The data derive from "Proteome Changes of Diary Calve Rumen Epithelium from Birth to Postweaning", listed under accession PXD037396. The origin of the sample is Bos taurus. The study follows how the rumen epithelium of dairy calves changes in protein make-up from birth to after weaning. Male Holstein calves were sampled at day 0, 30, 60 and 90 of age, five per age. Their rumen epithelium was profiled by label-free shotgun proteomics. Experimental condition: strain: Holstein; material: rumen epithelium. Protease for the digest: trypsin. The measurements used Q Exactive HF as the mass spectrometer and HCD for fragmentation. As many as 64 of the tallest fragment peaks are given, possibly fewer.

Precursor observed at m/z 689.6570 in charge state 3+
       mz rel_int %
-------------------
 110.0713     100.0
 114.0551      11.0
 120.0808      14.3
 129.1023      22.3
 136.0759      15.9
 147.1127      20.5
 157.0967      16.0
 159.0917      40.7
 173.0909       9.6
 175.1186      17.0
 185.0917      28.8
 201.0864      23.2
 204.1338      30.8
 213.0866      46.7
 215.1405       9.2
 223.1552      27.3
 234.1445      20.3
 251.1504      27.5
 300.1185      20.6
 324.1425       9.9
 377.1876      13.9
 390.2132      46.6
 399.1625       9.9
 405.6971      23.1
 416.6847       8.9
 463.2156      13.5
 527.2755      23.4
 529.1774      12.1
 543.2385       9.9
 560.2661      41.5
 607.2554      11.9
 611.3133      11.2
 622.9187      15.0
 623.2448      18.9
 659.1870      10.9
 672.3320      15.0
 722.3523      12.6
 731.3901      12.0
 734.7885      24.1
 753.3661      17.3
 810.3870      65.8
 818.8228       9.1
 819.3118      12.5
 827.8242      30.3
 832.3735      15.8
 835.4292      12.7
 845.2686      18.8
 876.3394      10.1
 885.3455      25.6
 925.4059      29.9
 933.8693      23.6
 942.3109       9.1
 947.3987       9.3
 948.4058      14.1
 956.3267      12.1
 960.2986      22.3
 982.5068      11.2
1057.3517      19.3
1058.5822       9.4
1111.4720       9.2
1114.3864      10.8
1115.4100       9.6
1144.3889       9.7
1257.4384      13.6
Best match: HLNEIDLFHC(+57.02)IDPNDSK
Reliability: near certain, 99%
Mods: carbamidomethylation on C10
Elemental formula: C89H135N25O30S
Calculated monoisotopic mass: 2065.9527 Da
Error: -1.7 ppm
Intensity explained: 27%
Bonds covered: 9 of 16
Neutral mass: 2065.949 Da
Residues the ladder does not order: H1-L2, N3-D6, C10-D12, N14-D15
Annotation:
110.0713 → imm(H)
560.2661 → y5
251.1504 → b2
223.1552 → a2
129.1023 → y1-H2O
147.1127 → y1
234.1445 → y2
120.0808 → imm(F)
948.4058 → y8
463.2156 → y4
835.4292 → b7
722.3523 → b6
982.5068 → b8
543.2385 → y9++